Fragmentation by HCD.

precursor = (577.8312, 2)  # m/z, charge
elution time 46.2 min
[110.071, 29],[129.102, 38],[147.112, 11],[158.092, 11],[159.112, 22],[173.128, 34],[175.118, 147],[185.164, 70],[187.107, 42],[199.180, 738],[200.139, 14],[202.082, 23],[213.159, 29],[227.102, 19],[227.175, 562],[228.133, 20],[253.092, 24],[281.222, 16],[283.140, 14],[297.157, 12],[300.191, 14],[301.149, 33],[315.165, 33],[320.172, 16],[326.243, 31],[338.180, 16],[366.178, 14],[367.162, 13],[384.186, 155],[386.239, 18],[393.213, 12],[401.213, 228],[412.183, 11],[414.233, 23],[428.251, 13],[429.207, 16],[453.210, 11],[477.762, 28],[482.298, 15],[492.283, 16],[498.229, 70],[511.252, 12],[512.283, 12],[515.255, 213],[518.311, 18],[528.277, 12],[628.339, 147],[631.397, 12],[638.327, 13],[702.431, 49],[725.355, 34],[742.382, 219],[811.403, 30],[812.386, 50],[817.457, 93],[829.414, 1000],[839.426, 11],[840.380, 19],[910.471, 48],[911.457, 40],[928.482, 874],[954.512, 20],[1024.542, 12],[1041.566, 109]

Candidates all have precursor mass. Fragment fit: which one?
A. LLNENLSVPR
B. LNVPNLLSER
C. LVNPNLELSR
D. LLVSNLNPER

LLVSNLNPER, option D. b and y ions matched in the spectrum: 4 for A, 3 for B, 3 for C and 10 for D.

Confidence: 99%
Fragment annotation:
158.092 → y1-NH3+
159.112 → internal VS-CO
175.118 → y1+
185.164 → internal LV-CO
187.107 → internal VS
199.180 → a2+
200.139 → internal NL-CO
202.082 → internal SN
213.159 → internal LV
227.102 → internal PE
227.175 → b2+
228.133 → internal NL
283.140 → internal VSN-H2O
297.157 → internal SNL-H2O
300.191 → internal LVS
301.149 → internal VSN
315.165 → internal SNL
326.243 → b3+
384.186 → y3-NH3+
401.213 → y3+
414.233 → internal LVSN
429.207 → internal SNLN
498.229 → y4-NH3+
512.283 → y9-H2O++
515.255 → y4+
628.339 → y5+
725.355 → y6-NH3+
742.382 → y6+
811.403 → y7-H2O+
812.386 → y7-NH3+
829.414 → y7+
910.471 → y8-H2O+
911.457 → y8-NH3+
928.482 → y8+
1024.542 → y9-NH3+
1041.566 → y9+